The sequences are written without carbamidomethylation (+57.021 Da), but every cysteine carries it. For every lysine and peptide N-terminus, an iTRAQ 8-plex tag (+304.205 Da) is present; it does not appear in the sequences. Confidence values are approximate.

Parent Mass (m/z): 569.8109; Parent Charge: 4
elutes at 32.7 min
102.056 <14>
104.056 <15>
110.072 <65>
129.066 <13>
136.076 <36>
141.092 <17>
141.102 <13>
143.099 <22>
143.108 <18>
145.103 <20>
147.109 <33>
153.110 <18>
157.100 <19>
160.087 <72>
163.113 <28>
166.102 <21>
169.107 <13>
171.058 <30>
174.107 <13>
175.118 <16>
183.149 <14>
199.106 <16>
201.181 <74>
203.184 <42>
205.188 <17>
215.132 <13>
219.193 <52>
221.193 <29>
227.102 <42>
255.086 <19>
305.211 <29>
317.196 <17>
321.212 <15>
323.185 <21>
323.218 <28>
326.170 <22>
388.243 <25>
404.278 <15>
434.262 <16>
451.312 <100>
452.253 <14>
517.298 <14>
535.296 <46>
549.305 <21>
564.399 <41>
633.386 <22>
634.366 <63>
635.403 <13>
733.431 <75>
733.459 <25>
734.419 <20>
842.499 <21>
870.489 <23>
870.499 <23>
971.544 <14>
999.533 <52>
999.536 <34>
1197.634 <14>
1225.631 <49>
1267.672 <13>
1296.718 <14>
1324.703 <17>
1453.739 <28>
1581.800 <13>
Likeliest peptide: TEVVHEPEVEQMLK (prob. 99%)
Elemental formula: C86[13C]14H166N24[15N]2O31S
Precursor mass error: -8.7 ppm
Bonds covered: 11 of 13
Organism: Mus musculus
Order not shown by the fragments: T1-E2, P7-E8
What each peak is: 102.056 is immonium E; 110.072 is immonium H; 305.211 is tag ion; 326.170 is internal PEV; 451.312 is y1; 517.298 is b2-18; 535.296 is b2; 564.399 is y2; 634.366 is b3; 733.431 is b4; 842.499 is a5; 870.499 is b5; 971.544 is a6; 999.536 is b6; 1197.634 is a8; 1225.631 is b8; 1324.703 is b9; 1453.739 is b10; 1581.800 is b11

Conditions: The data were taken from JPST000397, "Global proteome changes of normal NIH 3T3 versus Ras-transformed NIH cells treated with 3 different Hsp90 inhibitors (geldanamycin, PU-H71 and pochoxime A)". Source species: Mus musculus. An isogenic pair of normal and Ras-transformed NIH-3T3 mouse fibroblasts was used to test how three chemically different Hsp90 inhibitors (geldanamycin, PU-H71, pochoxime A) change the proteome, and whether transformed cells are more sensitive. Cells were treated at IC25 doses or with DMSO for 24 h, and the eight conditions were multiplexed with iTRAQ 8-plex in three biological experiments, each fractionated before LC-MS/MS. Sample conditions: material: cultured fibroblast cells; time: 24 h treatment; medium: DMEM with 10% fetal bovine serum; mixed in run: normal NIH-3T3 and Ras-transformed NIH-3T3 cells treated with vehicle (DMSO), geldanamycin, PU-H71 or pochoxime A. The protease here was trypsin. Acquired on TripleTOF 5600.